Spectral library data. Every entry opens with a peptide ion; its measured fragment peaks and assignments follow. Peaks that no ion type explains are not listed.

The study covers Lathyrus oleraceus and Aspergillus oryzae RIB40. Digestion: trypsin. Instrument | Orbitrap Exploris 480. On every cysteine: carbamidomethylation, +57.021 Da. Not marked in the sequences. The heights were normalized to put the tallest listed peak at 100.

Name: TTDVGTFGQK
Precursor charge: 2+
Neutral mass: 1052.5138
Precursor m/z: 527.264
"m/z (Th)","RelativeIntensity (%)","Ion"
"129.102","9","y1-H2O"
"130.086","47","y1-NH3"
"141.066","3","internal GT-H2O"
"147.113","8","y1"
"157.097","21","internal VG"
"159.077","7","internal GT"
"175.108","69","a2"
"185.092","20","b2-H2O"
"189.086","3","internal TD-CO"
"203.103","42","b2"
"217.082","10","internal TD"
"257.160","3","y2-H2O"
"258.145","4","y2-NH3"
"275.171","4","y2"
"300.119","25","b3-H2O"
"318.130","33","b3"
"332.194","19","y3"
"479.261","16","y4"
"518.258","3","p-H2O++"
"580.310","11","y5"
"619.324","6","y6-H2O"
"620.307","5","y6-NH3"
"637.332","83","y6"
"736.401","43","y7"
"833.416","7","y8-H2O"
"834.404","7","y8-NH3"
"851.426","100","y8"
"934.458","4","y9-H2O"
"952.473","13","y9"
END
Confidence in the match: 0.99

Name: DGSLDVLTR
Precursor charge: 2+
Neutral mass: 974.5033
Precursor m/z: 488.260
"m/z (Th)","RelativeIntensity (%)","Ion"
"145.061","14","a2"
"173.056","20","b2"
"173.129","16","internal SL-CO"
"175.119","15","y1"
"201.123","7","internal SL"
"232.093","11","a3"
"242.078","15","b3-H2O"
"260.087","25","b3"
"276.167","14","y2"
"372.225","56","y3-NH3"
"389.251","25","y3"
"603.348","100","y5"
"716.432","36","y6"
"803.465","13","y7"
END
Confidence in the match: 0.99